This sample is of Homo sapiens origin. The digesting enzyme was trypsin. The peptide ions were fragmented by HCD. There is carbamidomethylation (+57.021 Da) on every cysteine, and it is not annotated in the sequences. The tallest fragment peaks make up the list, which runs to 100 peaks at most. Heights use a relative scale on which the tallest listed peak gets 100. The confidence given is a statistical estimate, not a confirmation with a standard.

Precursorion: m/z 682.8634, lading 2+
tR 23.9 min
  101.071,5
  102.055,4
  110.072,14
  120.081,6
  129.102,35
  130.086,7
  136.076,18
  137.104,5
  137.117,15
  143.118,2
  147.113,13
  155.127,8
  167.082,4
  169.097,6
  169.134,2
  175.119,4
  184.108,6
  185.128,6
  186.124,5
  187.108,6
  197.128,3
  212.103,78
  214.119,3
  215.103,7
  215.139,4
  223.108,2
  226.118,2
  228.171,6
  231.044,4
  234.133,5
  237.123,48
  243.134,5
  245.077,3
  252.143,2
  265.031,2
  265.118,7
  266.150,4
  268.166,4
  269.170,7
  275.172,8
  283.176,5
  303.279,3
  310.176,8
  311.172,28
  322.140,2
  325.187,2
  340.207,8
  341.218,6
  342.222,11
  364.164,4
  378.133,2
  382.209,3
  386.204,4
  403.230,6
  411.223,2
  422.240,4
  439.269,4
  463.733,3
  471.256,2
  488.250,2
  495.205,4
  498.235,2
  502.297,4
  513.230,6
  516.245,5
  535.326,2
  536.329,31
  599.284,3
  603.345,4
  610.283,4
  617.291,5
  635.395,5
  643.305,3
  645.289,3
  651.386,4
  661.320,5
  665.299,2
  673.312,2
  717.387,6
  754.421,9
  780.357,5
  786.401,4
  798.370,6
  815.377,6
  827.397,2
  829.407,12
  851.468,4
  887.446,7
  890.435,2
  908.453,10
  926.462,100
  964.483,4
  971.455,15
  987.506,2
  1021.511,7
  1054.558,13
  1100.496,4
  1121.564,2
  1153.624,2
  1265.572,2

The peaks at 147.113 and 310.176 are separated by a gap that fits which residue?
The gap amounts to 163.063; the matching residue is tyrosine (Y) at residue mass 163.063.

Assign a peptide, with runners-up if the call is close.
PNVKPPASYTYK - confident

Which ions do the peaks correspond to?
926.46 y8, 212.10 b2, 237.12 internal YT-CO, 129.10 y1-H2O, 311.17 b3, 136.08 Y immonium, 147.11 y1, 1054.56 y9, 829.41 y7, 908.45 y8-H2O, 310.18 y2, 265.12 internal YT, 130.09 y1-NH3, 228.17 internal VK, 184.11 a2, 169.10 internal PA, 617.29 internal PPASYT, 283.18 a3, 661.32 y5, 186.12 internal NV-CO, 516.25 internal PPASY, 439.27 b4, 422.24 b4-NH3, 266.15 internal PPA, 643.31 y5-H2O, 214.12 internal NV, 463.73 y8^2+, 411.22 y3, 1153.62 y10, 322.14 internal ASY

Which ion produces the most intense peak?
m/z 926.462 is y8: the last 8 residues (PPASYTYK), charge 1+.

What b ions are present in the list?
b2, b3 and b4.

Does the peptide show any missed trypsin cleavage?
None were missed.